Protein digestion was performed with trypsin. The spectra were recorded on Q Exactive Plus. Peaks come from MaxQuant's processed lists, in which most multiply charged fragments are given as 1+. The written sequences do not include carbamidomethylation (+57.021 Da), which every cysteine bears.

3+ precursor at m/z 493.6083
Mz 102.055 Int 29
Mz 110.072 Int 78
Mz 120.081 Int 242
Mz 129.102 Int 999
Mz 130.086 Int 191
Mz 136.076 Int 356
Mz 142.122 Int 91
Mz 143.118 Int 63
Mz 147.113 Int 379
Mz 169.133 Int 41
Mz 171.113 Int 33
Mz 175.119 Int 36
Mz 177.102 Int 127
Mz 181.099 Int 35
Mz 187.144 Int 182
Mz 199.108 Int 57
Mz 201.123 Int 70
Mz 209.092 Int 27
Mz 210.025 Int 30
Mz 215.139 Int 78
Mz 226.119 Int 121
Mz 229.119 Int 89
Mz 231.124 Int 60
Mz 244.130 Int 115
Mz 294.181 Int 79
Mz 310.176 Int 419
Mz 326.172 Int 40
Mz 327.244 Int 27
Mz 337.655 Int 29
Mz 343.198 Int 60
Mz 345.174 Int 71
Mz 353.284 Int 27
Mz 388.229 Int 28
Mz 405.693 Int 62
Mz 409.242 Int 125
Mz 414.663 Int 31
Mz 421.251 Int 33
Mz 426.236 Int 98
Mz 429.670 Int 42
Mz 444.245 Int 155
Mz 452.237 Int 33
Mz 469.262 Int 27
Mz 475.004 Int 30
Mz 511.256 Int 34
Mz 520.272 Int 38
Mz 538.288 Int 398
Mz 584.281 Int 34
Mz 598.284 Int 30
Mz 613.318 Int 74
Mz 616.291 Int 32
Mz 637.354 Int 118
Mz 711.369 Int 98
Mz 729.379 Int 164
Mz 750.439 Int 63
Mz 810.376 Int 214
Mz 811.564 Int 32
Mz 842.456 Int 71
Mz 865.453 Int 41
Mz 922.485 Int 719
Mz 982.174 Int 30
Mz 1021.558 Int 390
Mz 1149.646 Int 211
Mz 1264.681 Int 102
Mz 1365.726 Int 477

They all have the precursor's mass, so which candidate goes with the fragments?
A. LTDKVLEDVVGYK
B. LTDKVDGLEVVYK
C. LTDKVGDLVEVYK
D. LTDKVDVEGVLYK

C; LTDKVGDLVEVYK. Matched b and y ion counts: 8 for A, 13 for B, 15 for C and 8 for D.

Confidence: 0.99
What each peak is: 102.055 -> imm E; 129.102 -> y(1)-H2O; 130.086 -> y(1)-NH3; 136.076 -> imm Y; 147.113 -> y(1); 187.144 -> a(2); 201.123 -> int. DL-CO; 215.139 -> b(2); 229.119 -> int. DL; 244.130 -> int. DK; 310.176 -> y(2); 343.198 -> int. DKV; 345.174 -> int. TDK; 409.242 -> y(3); 444.245 -> int. TDKV; 520.272 -> y(4)-H2O; 538.288 -> y(4); 637.354 -> y(5); 711.369 -> b(7)-H2O; 729.379 -> b(7); 750.439 -> y(6); 842.456 -> b(8); 865.453 -> y(7); 922.485 -> y(8); 1021.558 -> y(9); 1149.646 -> y(10); 1264.681 -> y(11); 1365.726 -> y(12)